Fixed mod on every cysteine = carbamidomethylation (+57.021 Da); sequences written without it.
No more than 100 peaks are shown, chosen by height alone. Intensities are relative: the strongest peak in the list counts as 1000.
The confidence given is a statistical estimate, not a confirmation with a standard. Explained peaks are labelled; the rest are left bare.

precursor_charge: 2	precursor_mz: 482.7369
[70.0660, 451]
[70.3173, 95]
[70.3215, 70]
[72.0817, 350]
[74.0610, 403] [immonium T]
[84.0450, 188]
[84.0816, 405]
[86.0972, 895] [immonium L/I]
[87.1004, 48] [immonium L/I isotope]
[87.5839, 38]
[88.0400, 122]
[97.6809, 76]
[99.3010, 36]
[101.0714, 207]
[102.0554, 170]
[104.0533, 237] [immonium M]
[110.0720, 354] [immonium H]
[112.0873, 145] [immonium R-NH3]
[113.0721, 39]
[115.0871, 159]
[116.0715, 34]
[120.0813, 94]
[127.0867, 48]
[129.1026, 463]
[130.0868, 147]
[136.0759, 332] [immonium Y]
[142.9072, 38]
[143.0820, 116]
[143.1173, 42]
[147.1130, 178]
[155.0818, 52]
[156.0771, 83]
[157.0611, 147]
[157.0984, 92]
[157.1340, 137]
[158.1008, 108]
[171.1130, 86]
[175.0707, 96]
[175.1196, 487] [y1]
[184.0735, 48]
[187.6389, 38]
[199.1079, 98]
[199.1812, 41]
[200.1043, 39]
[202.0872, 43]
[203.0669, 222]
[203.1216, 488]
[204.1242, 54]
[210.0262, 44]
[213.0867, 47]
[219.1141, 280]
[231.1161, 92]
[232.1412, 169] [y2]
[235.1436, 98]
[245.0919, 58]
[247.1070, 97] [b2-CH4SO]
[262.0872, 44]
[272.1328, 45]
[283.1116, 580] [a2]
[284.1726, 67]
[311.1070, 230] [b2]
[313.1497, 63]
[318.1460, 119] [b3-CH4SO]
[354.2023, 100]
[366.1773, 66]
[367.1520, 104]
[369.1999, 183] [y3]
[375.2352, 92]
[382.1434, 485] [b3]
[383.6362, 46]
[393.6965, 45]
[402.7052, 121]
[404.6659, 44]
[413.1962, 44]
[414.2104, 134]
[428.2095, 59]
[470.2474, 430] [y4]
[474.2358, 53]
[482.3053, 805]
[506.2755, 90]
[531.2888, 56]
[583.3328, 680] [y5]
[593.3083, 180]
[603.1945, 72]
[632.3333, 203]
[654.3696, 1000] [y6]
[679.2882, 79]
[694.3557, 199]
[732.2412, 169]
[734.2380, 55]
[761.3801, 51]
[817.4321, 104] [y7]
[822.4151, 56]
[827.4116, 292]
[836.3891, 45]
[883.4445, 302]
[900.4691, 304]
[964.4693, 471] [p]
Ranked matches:
1) M(+15.99)YALTHGR (0.99)
Mass error: -0.4 ppm; Cleavages seen: 7 of 7; Measured neutral mass: 963.459 Da; Order not shown by the fragments: none

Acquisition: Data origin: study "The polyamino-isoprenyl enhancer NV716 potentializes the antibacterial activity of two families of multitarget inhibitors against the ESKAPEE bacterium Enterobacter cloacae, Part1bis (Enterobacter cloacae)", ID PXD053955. The sample was taken from Enterobacter cloacae. The sample: strain: ATCC 23355; material: cell lysate; extract: streptavidin enrichment of click-labelled proteins. Peptides were produced with trypsin as the protease. Instrument | Q Exactive Plus. Fragments with a clear isotope pattern were recalculated as singly charged ions.